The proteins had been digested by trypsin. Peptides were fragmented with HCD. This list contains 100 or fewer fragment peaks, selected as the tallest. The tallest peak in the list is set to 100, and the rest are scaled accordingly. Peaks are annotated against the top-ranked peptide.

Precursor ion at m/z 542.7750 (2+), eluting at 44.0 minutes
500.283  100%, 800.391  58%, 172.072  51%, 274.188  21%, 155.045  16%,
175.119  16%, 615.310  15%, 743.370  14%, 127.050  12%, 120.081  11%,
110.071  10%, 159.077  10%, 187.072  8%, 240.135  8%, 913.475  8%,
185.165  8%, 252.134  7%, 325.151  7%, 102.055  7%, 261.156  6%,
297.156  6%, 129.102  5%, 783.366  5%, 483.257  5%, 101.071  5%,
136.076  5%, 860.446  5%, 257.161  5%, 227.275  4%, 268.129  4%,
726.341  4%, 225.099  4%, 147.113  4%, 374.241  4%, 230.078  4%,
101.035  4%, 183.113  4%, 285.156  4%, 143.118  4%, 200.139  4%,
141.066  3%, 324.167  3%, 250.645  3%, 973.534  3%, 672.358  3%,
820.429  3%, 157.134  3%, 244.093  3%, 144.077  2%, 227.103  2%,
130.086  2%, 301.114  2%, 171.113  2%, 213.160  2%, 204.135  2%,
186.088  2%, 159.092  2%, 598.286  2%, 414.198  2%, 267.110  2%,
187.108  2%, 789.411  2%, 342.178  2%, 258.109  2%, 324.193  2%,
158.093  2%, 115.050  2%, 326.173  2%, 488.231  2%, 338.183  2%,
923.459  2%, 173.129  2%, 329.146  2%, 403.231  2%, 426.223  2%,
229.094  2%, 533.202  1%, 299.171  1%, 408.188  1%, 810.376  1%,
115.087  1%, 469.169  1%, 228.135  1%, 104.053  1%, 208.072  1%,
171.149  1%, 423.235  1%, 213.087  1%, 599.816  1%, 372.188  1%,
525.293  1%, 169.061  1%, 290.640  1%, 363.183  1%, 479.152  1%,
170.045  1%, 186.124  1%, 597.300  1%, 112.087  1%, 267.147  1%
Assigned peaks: {"y1 +R": 175.12, "y2 +V": 274.19, "y3 +E": 403.23, "y4 +P": 500.28, "y5 +D": 615.31, "y6 +Q": 743.37, "y6^2+": 372.19, "y7 +G": 800.39, "y8 +L": 913.48, "b2 +GN": 172.07, "b3 +L": 285.16, "b4 +G": 342.18, "y1-NH3": 158.09, "y4-NH3": 483.26, "y5-H2O": 597.30, "y5-NH3": 598.29, "y6-NH3": 726.34, "y6-H2O^2+": 363.18, "y7-NH3": 783.37, "b2-NH3": 155.05, "b3-H2O": 267.15, "b3-NH3": 268.13, "b4-H2O": 324.17, "b4-NH3": 325.15, "a2": 144.08, "a3": 257.16, "int. LG-CO": 143.12, "int. LG": 171.11, "int. GQ": 186.09, "int. NL-CO": 200.14, "int. DP": 213.09, "int. PE": 227.10, "int. NL": 228.14, "int. QD": 244.09, "int. LGQ": 299.17, "int. GQD": 301.11, "int. PEV": 326.17, "int. LGQD": 414.20, "immonium Q": 101.07, "immonium E": 102.06, "immonium R-NH3": 112.09}
Call: GNLGQDPEVR [99%]
Modifications: none
Formula: C44H73N15O17
Share of listed intensity explained: 66%
Peptide ends: one end was not made by the enzyme
Order not fixed by the main ion series: G1-N2